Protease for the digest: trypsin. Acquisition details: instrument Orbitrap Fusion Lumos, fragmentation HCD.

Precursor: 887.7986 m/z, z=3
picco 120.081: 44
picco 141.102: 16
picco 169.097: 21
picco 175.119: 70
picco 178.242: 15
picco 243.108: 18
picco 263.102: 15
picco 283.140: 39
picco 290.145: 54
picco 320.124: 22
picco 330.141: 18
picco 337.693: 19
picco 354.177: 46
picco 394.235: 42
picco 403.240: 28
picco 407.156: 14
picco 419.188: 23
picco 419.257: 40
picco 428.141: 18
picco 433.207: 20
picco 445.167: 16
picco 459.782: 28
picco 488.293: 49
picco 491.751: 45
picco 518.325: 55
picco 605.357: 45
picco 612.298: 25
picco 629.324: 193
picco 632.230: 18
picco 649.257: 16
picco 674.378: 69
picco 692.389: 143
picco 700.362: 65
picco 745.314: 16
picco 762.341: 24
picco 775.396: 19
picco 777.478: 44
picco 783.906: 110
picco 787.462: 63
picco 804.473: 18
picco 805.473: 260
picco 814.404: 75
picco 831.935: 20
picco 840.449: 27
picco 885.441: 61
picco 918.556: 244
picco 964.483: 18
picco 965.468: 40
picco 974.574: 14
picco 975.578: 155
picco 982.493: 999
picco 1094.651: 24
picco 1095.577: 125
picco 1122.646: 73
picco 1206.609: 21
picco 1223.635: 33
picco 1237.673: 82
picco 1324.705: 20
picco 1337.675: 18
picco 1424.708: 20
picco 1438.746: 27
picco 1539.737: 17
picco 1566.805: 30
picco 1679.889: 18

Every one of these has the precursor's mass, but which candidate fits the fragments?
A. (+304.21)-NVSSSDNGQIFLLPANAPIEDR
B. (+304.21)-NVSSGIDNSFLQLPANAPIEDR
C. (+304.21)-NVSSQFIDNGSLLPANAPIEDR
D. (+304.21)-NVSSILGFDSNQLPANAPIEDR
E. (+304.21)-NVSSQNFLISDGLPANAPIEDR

The answer is D, (+304.21)-NVSSILGFDSNQLPANAPIEDR. b and y ions matched to peaks: 16 for A, 18 for B, 16 for C, 27 for D and 16 for E.

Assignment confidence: 99%
Peaks accounted for:
982.49 → y9
805.47 → b5
918.56 → b6
629.32 → y5
975.58 → b7
692.39 → b4
1095.58 → y10
1237.67 → b9
814.40 → y7
1122.65 → b8
175.12 → y1
674.38 → b4-H2O
700.36 → y6
787.46 → b5-H2O
885.44 → y8
518.33 → b2
290.15 → y2
354.18 → internal PANA
605.36 → b3
491.75 → y9 2+
777.48 → a5
120.08 → imm(F)
419.26 → b1
965.47 → y9-NH3
283.14 → internal PAN
1223.64 → y11
1566.81 → b12
1438.75 → b11
612.30 → y5-NH3
1094.65 → a8
419.19 → y3
320.12 → internal GFD
1206.61 → y11-NH3
169.10 → internal PA
1324.71 → b10
1424.71 → y13
433.21 → internal LGFD
1337.68 → y12
964.48 → y9-H2O
243.11 → internal NQ
330.14 → internal SNQ
1679.89 → b13
1539.74 → y14
445.17 → internal DSNQ
141.10 → internal PA-CO
263.10 → internal FD
407.16 → internal GFDS